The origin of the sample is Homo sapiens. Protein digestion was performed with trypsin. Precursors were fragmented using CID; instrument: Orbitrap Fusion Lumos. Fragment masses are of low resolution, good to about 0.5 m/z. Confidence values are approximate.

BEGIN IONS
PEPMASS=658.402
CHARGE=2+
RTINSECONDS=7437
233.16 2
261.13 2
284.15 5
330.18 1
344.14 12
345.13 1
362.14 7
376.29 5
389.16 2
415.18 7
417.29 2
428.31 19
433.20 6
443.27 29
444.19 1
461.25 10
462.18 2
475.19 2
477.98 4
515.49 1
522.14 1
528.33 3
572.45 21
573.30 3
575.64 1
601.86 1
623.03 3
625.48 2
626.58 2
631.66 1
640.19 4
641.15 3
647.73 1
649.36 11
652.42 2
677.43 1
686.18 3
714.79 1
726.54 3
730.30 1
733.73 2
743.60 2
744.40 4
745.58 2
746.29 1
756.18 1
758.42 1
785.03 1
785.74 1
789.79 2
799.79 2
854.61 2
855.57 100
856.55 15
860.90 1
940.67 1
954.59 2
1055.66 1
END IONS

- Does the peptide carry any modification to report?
  Yes. What should be reported: a TMT 6/10/11-plex tag on K9.

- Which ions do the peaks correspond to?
  a_2	233.16
b_2	261.13
b_3-H2O	344.14
b_3	362.14
y_1	376.29
y_5++	428.31
a_4	433.20
b_4-H2O	443.27
b_4-H2O iso1	444.19
b_4	461.25
b_4 iso1	462.18
y_6++	477.98
y_7++	528.33
y_3	572.45
y_3 iso1	573.30
precursor-H2O++	649.36
b_6-H2O	726.54
b_6	744.40
b_6 iso1	745.58
y_5	855.57
y_5 iso1	856.55
y_6	954.59

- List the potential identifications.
  - LFTVPWPVK(+229.16) (confidence 99%)

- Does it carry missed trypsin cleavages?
  The peptide contains none.

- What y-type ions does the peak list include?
  y1, y3, y5, y6 and y7.

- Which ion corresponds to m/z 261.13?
  Identity of m/z 261.13: b_2 - the first 2 residues (LF), charge 1+.

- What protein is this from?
  Alpha-ketoglutarate-dependent dioxygenase FTO (FTO, Q9C0B1), residues 113 to 121.